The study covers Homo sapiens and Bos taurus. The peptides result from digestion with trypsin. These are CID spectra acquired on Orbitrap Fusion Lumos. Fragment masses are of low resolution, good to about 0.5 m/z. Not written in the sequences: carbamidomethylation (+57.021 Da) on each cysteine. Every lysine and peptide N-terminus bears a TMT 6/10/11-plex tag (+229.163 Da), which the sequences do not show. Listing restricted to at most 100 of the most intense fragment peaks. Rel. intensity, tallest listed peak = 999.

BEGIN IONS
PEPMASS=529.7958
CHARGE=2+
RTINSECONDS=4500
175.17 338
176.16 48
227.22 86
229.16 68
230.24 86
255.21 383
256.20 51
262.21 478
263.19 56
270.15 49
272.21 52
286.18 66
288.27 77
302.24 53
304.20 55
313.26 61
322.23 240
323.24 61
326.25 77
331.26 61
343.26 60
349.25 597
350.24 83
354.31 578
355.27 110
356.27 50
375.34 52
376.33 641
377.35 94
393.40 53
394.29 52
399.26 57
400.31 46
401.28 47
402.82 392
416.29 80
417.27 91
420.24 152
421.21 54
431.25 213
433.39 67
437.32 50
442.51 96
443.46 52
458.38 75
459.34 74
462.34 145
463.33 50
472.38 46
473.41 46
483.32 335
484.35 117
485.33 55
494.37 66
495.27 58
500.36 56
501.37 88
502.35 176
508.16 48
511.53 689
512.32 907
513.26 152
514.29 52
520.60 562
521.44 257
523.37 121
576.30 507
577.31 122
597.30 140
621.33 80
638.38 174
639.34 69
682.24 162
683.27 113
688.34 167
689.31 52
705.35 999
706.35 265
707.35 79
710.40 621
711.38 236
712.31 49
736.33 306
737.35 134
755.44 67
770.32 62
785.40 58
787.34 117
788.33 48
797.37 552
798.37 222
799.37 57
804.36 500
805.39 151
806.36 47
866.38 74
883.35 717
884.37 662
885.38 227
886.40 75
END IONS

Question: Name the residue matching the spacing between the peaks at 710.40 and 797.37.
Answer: The spacing of 86.97 matches serine (S), whose residue mass is 87.03.

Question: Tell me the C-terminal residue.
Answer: R = arginine.

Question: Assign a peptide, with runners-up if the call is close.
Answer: FYVASSR
Reliability: highly likely

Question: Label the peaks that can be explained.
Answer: y1 175.17, y2 262.21, y3-H2O 331.26, y3 or a1 349.25, y4 420.24, y4+i 421.21, a2 512.32, precursor-H2O²⁺ 520.60, b3-H2O 621.33, y6 682.24, b4 710.40, b4+i 711.38, b5 797.37, b5+i 798.37